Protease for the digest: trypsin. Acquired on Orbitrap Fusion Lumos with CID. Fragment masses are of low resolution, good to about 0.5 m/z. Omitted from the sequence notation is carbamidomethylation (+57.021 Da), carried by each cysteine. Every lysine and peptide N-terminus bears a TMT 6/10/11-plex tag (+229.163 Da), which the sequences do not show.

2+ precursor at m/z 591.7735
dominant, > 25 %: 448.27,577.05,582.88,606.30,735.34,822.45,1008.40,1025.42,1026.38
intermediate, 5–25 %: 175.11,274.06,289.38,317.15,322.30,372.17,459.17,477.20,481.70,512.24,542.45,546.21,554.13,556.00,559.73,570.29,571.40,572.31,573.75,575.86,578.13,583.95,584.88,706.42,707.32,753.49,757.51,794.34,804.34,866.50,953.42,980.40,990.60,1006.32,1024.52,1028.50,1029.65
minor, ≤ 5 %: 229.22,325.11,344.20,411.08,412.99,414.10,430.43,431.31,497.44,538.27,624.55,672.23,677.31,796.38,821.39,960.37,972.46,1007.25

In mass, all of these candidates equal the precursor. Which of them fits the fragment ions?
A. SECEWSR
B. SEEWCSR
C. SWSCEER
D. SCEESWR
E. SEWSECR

Result: D, SCEESWR.

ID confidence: very high
Identified fragments: b4 (735.34); y3 (448.27); p-H2O++ (582.88); y4 (577.05); b5 (822.45); b6 (1008.40); b3 (606.30); b5-H2O (804.34); y4 13C (578.13); b2 (477.20); a4 (707.32); y5 (706.42); y6 (866.50); b1 (317.15); b6-H2O (990.60); y1 (175.11); a5 (794.34); b2-H2O (459.17); y2-NH3 (344.20)